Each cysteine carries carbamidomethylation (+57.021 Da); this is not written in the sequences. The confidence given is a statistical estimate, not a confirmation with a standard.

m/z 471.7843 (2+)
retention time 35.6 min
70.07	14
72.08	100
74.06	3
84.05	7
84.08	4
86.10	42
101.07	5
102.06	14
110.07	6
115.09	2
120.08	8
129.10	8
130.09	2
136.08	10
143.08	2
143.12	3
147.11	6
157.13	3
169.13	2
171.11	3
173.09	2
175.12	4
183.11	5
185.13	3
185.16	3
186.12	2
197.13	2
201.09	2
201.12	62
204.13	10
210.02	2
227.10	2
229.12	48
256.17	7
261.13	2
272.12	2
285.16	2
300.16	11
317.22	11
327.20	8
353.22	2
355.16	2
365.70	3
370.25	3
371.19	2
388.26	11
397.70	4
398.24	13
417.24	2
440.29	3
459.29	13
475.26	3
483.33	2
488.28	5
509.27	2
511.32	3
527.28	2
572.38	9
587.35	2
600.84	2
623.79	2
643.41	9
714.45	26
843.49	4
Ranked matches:
1. VEAALAALGK	0.99
PTMs: none | Elemental formula: C42H75N11O13 | Theoretical neutral mass: 941.5546 Da | Intensity explained: 79% | Bonds covered: 9 of 9 | Taxon: Cupriavidus necator | Observed mass: 941.554 Da | Order not fixed by the main ion series: none
Explained peaks:
m/z 147.11: y1+ +K
m/z 204.13: y2+ +G
m/z 317.22: y3+ +L
m/z 388.26: y4+ +A
m/z 459.29: y5+ +A
m/z 572.38: y6+ +L
m/z 643.41: y7+ +A
m/z 714.45: y8+ +A
m/z 843.49: y9+ +E
m/z 229.12: b2+ +VE
m/z 300.16: b3+ +A
m/z 371.19: b4+ +A
m/z 129.10: y1-H2O+
m/z 130.09: y1-NH3+
m/z 186.12: y2-H2O+
m/z 370.25: y4-H2O+
m/z 201.12: a2+
m/z 115.09: internal AA-CO
m/z 143.08: internal AA
m/z 143.12: internal LG-CO
m/z 157.13: internal AL-CO
m/z 171.11: internal LG
m/z 173.09: internal EA-CO
m/z 185.13: internal AL
m/z 201.09: internal EA
m/z 256.17: internal AAL
m/z 272.12: internal EAA
m/z 327.20: internal AALA
m/z 72.08: imm. V
m/z 84.05: imm. E-H2O
m/z 84.08: imm. K-NH3
m/z 86.10: imm. L/I
m/z 102.06: imm. E

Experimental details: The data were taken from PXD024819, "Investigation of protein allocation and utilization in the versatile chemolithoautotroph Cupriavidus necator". The analysed material came from Cupriavidus necator H16. Sample conditions: strain: H16 (DSM 428); genome: GCA_000009285.2; material: whole cells; setting: chemostat steady state; medium: minimal medium, ammonium limitation (fructose carbon source); dilution rate: 0.20 per hour. Proteins were cut into peptides with trypsin. MS instrument: Q Exactive HF | fragmentation: HCD.